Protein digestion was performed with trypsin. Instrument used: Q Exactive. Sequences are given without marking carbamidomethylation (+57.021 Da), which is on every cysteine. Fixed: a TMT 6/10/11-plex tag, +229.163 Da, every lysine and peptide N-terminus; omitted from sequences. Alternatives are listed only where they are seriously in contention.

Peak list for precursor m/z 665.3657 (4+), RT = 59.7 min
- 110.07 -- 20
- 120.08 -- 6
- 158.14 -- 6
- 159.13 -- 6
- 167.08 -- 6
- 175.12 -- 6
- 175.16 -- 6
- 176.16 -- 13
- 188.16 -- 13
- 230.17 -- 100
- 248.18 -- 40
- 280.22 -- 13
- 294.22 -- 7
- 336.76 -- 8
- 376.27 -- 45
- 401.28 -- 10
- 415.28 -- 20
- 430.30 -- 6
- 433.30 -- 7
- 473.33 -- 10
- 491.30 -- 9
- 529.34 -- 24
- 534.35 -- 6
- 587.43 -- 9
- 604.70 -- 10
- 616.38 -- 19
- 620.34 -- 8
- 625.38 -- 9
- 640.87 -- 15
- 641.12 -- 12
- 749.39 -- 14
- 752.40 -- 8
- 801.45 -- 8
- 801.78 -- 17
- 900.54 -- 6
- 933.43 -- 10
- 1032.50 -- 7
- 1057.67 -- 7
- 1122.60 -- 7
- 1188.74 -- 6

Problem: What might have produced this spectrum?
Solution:
1. KIEIDNKVS[Phospho]DEEDK, 99%

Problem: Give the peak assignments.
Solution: y_1 at 376.27; y_2 at 491.30; y_3 at 620.34; y_4 at 749.39; b_1 at 587.43; b_1(2+) at 294.22; b_3(2+) at 415.28; b_5 at 1057.67; b_5(2+) at 529.34; y_6-H3PO4 at 933.43; y_7-H3PO4 at 1032.50; y_9-H3PO4(2+) at 752.40; precursor-H3PO4(4+) at 640.87; tag ion at 230.17; precursor-H3PO4(4+) M+1 at 641.12